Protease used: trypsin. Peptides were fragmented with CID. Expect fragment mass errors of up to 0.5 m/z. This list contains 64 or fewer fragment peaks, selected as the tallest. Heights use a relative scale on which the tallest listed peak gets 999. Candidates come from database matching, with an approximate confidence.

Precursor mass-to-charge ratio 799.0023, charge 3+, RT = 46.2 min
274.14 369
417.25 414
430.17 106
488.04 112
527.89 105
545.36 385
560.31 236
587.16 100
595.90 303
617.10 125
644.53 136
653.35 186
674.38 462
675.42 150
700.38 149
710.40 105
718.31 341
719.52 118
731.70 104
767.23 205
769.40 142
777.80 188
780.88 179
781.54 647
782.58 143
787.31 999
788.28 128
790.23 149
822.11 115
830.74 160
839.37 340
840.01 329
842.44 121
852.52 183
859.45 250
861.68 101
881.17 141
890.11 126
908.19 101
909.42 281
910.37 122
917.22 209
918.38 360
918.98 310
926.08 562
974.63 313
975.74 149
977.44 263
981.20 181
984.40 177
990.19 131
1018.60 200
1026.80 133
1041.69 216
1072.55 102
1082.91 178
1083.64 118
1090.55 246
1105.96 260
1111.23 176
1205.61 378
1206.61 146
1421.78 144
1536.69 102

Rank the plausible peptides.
{"ALEDMGTSGDLDSEDGQEQGGQR": 0.99}

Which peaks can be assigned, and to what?
ion	m/z
b18++	926.08
y6	674.38
y4	417.25
y5	545.36
b12	1205.61
y18++	918.38
b7	718.31
y16++	839.37
y9	974.63
y11++	595.90
y18-H2O++	909.42
b10	977.44
y21++	1105.96
y8	859.45
b11	1090.55
b5	560.31
y20++	1041.69
y14++	767.23
b20++	1018.60
y12++	653.35
b17-H2O++	852.52
y19++	984.40
b22++	1111.23
y6 13C	675.42
b7-H2O	700.38
y9 13C	975.74
b12 13C	1206.61
b14	1421.78
b19++	990.19
y17++	890.11
y8-NH3	842.44
y9++	488.04
b15	1536.69
b11-H2O	1072.55
b17++	861.68

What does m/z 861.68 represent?
The peak at m/z 861.68 comes from b17++, that is, the first 17 residues (ALEDMGTSGDLDSEDGQ), charge 2+.

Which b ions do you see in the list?
b5, b7, b10, b11, b12, b14, b15, b17, b18, b19, b20 and b22.

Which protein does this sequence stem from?
Cell fate regulator YaaT, PSP1 superfamily (Controls sporulation, competence, biofilm development) (SAMN02745229_02939, A0A1M6AE41, Butyrivibrio fibrisolvens), residues 294 to 316.